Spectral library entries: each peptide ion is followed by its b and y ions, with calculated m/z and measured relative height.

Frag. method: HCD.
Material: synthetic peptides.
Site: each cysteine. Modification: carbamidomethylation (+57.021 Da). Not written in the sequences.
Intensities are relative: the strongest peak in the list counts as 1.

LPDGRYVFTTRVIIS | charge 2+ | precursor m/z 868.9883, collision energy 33
[
- 211.1441;0.030 "b2"
- 219.1339;0.028 "y2"
- 326.1711;0.021 "b3"
- 539.2936;0.074 "b5"
- 653.8488;0.135 "b11 2+"
- 703.3830;0.040 "b12 2+"
- 706.4064;1.000 "y12 2+"
- 759.9250;0.140 "b13 2+"
- 763.9199;0.109 "y13 2+"
- 789.4828;0.043 "y7"
- 801.4254;0.024 "b7"
- 812.4463;0.067 "y14 2+"
- 816.4670;0.170 "b14 2+"
- 936.5513;0.073 "y8"
- 1035.6198;0.049 "y9"
- 1049.5415;0.017 "b9"
- 1198.6830;0.083 "y10"
]

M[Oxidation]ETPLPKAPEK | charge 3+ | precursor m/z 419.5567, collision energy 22
[
- 147.1128;0.204 "y1"
- 222.6263;0.014 "y4 2+"
- 276.1554;0.031 "y2"
- 277.0853;0.213 "b2"
- 286.6738;0.028 "y5 2+"
- 335.2001;0.746 "y6 2+"
- 373.2082;0.136 "y3"
- 378.1329;0.114 "b3"
- 391.7422;0.087 "y7 2+"
- 440.2686;0.606 "y8 2+"
- 442.7310;0.021 "b8 2+"
- 444.2453;0.144 "y4"
- 475.1857;0.052 "b4"
- 490.7924;1.000 "y9 2+"
- 555.3137;0.316 "y10 2+"
- 572.3402;0.065 "y5"
- 588.2698;0.106 "b5"
- 669.3930;0.404 "y6"
- 782.4771;0.017 "y7"
- 879.5298;0.023 "y8"
]

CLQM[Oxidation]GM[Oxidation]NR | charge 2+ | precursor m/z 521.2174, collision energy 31
[
- 175.1190;0.556 "y1"
- 274.1220;0.610 "b2"
- 289.1619;0.163 "y2"
- 402.1806;0.280 "b3"
- 493.2188;0.826 "y4"
- 549.2159;0.159 "b4"
- 640.2542;0.586 "y5"
- 768.3127;1.000 "y6"
]

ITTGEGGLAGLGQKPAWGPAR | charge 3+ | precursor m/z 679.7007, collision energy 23
[
- 175.1190;0.038 "y1"
- 215.1390;0.481 "b2"
- 343.2088;0.017 "y3"
- 373.2082;0.039 "b4"
- 377.7034;0.020 "y7 2+"
- 400.2303;0.015 "y4"
- 441.7509;0.016 "y8 2+"
- 502.2508;0.067 "b5"
- 505.7802;0.020 "y9 2+"
- 534.2909;0.036 "y10 2+"
- 559.2722;0.036 "b6"
- 586.3096;0.020 "y5"
- 619.3436;0.125 "y12 2+"
- 642.3513;0.216 "b14 2+"
- 654.8622;0.136 "y13 2+"
- 711.4042;0.052 "y14 2+"
- 729.3777;0.026 "b8"
- 739.9150;0.107 "y15 2+"
- 754.3995;0.108 "y7"
- 768.4257;0.432 "y16 2+"
- 800.4149;0.039 "b9"
- 832.9470;0.121 "y17 2+"
- 857.4363;0.028 "b10"
- 861.4577;0.372 "y18 2+"
- 911.9816;1.000 "y19 2+"
- 962.5054;0.239 "y20 2+"
]